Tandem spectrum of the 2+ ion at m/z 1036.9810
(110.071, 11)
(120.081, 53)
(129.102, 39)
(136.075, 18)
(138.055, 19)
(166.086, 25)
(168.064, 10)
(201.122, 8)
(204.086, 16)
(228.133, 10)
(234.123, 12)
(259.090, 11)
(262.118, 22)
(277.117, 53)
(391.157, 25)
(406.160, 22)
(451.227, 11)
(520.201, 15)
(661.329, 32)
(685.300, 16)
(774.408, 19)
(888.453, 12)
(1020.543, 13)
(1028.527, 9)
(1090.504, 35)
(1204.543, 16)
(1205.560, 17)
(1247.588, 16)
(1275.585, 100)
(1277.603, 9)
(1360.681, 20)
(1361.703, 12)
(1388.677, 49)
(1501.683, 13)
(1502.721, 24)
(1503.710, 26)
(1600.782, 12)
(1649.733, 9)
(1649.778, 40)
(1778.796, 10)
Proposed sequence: FRELDINSDNAINFEEF - 99%
Chemical formula: C92H133N23O32 | Monoisotopic mass: 2071.9487 Da | Mass error: -0.6 ppm | Bonds covered: 11 of 16 | From protein: Protein S100-A8 (S100a8, P27005) | Location: 55-71 | Precursor neutral mass: 2071.947 Da | Order taken from the database: F1-D5, S8-D9
Explained peaks: 120.081 is Imm-F, 166.086 is y1, 228.133 is IN internal, 234.123 is NF-CO internal, 259.090 is EE internal, 262.118 is NF internal, 277.117 is y2-H2O, 391.157 is NFE internal, 406.160 is y3-H2O, 520.201 is NFEE internal, 661.329 is b5, 774.408 is b6, 888.453 is b7, 1090.504 is b9, 1204.543 is b10, 1247.588 is a11, 1275.585 is b11, 1360.681 is a12, 1388.677 is b12, 1502.721 is b13, 1649.778 is b14, 1778.796 is b15

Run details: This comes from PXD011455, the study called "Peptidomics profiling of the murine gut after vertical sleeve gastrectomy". Sample source (organism): Mus musculus. Conditions of this sample: extract: 80% acetonitrile supernatant, HLB solid phase extraction, reduced and alkylated peptides. Digestion: none; peptides measured without protease treatment. Measured on Q Exactive.